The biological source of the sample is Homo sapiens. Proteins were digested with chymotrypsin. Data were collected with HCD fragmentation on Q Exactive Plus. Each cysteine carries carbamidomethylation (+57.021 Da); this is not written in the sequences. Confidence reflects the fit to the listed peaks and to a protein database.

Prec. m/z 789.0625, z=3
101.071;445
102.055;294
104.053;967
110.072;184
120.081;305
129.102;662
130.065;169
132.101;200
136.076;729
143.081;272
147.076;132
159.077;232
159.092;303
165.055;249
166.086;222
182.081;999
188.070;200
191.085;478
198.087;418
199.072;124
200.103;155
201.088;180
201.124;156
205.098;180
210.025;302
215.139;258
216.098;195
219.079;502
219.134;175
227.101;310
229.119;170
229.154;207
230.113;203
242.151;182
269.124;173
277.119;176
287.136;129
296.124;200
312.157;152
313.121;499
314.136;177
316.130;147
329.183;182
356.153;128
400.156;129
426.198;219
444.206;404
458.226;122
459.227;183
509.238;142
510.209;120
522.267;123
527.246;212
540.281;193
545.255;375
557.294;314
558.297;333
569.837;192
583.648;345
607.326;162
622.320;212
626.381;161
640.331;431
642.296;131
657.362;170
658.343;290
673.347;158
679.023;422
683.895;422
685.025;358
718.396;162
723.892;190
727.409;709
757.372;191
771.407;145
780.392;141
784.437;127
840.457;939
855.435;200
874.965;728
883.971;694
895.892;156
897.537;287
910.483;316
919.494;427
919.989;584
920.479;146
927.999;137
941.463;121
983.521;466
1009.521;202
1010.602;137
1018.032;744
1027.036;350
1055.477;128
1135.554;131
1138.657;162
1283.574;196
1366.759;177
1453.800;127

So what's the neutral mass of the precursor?
2364.166 Da, where the mass equals 3 times (m/z − 1.00728).

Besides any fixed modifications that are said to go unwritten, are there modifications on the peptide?
No modifications to list.

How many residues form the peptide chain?
The peptide is 21 residues long.

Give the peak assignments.
101.07,immonium Q
102.06,immonium E
104.05,immonium M
136.08,immonium Y
182.08,y1
201.12,b2
269.12,internal-SAQ-18
287.14,internal-SAQ
296.12,internal-SPE-18
313.12,y2
314.14,internal-SPE
400.16,y3
444.21,internal-QLDS
510.21,y4-18
569.84,b10^2+
626.38,b11^2+
683.90,b12^2+
718.40,b13-18^2+
727.41,b13^2+
784.44,b7
840.46,b15^2+
874.97,b16-18^2+
883.97,b16^2+
897.54,b8
910.48,b17-18^2+
919.49,b17^2+
919.99,b17^2+ iso1
983.52,b18^2+
1010.60,b9
1018.03,b19-18^2+
1027.04,b19^2+
1138.66,b10
1366.76,b12
1453.80,b13

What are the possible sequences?
ISNRNKAILQLDSPESAQSMY
Estimated probability: 0.99

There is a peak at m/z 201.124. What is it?
The peak at m/z 201.124 is the ion b2, which here means the first 2 residues (IS), charge 1+.

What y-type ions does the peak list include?
y1, y2 and y3.

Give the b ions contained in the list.
b2, b7, b8, b9, b10, b11, b12, b13, b15, b16, b17, b18 and b19.